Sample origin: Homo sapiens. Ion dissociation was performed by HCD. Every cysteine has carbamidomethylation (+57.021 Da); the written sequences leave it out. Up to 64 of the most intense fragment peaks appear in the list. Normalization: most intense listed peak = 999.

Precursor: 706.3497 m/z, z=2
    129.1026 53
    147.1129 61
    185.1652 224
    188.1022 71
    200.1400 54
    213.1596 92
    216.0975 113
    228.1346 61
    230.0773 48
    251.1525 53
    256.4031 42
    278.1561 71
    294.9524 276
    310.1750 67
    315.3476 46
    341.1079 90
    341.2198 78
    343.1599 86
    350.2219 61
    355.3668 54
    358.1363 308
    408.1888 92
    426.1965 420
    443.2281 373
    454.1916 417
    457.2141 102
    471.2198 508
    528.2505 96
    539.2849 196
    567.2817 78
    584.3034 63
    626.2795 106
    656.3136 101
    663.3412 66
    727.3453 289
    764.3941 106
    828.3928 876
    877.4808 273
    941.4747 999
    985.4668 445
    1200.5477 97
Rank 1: AGDNIITAQAM(ox)YK
Conf.: 0.99
Modifications: oxidation on M11 | Chemical formula: C60H98N16O21S | Calculated mass: 1410.6813 Da | Matched intensity: 69% | Cleavages seen: 9 of 12 | Measured neutral mass: 1410.685 Da | Residues the ladder does not order: A1-N4
Peak assignments: y8 = 941.4747, y7 = 828.3928, b5 = 471.2198, b5-NH3 = 454.1916, a5 = 443.2281, b4 = 358.1363, y6 = 727.3453, y8-CH4SO = 877.4808, a3 = 216.0975, y7-CH4SO = 764.3941, y3 = 457.2141, y5 = 656.3136, y4 = 528.2505, b4-NH3 = 341.1079, internal-DNI = 343.1599, b6-NH3 = 567.2817, internal-NII = 341.2198, y2 = 310.1750, b6 = 584.3034, internal-NI = 228.1346, y1 = 147.1129, internal-NI-CO = 200.1400, y1-H2O = 129.1026, internal-DN = 230.0773